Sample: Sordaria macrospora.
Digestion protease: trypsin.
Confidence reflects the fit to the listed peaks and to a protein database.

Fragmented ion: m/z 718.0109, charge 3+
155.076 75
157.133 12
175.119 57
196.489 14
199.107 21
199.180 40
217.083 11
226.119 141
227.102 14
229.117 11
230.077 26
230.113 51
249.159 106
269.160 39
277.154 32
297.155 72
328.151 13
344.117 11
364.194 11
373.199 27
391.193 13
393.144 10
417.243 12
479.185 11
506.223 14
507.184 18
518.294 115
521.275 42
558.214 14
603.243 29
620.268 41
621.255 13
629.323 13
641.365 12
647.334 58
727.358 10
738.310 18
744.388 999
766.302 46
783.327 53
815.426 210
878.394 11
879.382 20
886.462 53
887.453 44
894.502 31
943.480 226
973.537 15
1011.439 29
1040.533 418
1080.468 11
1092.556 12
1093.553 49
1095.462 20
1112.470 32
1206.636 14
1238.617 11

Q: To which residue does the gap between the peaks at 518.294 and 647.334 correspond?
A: The step is 129.040; glutamate (E) has residue mass 129.043 and matches it.

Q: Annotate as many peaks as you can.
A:
* 175.119 = y1 +R
* 417.243 = y3 +IE
* 518.294 = y4 +T
* 647.334 = y5 +E
* 744.388 = y6 +P
* 815.426 = y7 +A
* 886.462 = y8 +A
* 943.480 = y9 +G
* 1040.533 = y10 +P
* 277.154 = b2 +YL
* 391.193 = b3 +N
* 506.223 = b4 +D
* 620.268 = b5 +N
* 783.327 = b6 +Y
* 1011.439 = b8 +LD
* 629.323 = y5-H2O
* 727.358 = y6-NH3
* 603.243 = b5-NH3
* 766.302 = b6-NH3
* 878.394 = b7-H2O
* 879.382 = b7-NH3
* 1095.462 = b9-NH3
* 249.159 = a2
* 199.107 = internal TP
* 217.083 = internal DT
* 226.119 = internal PGA
* 227.102 = internal PE
* 229.117 = internal LD
* 230.077 = internal ND
* 297.155 = internal PGAA
* 328.151 = internal PET
* 344.117 = internal NDN
* 507.184 = internal NDNY

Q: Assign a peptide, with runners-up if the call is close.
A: YLNDNYLDTPGAAPETIER
Estimated confidence: 0.99

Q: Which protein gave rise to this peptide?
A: Rab GDP dissociation inhibitor (SMACR_01701, A0A8S9A132), residues 202 to 220.